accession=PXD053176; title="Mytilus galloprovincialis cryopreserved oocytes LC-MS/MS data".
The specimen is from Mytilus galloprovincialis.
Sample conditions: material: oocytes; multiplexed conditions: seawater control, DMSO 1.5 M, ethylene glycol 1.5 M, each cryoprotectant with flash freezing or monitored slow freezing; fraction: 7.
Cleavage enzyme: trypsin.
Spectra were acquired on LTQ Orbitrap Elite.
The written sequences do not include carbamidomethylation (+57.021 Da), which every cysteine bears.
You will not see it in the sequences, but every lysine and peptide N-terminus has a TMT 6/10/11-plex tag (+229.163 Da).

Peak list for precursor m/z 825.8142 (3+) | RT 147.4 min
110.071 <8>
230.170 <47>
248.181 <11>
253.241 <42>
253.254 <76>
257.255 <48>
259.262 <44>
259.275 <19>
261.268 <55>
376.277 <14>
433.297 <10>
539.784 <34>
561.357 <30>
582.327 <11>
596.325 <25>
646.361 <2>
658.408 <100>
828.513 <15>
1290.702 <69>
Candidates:
* KSDCEIVMIIGLPGAGK (99%)
PTMs: only the fixed ones
Chemical formula: C101[13C]12H194N23[15N]3O30S2
Share of listed intensity explained: 52%
Bond coverage: 8 of 16
Protein: Heterogeneous nuclear ribonucleoprotein U-like protein 1 (MGAL_10B019749, A0A8B6CXJ9)
Taxon: Mytilus galloprovincialis
Assignments:
| m/z | ion |
|---|---|
| 658.408 | y_5 |
| 1290.702 | b_7 |
| 230.170 | intact tag |
| 539.784 | b_5^2 |
| 561.357 | y_4 |
| 596.325 | b_6^2 |
| 828.513 | y_7 |
| 376.277 | y_1 |
| 433.297 | y_2 |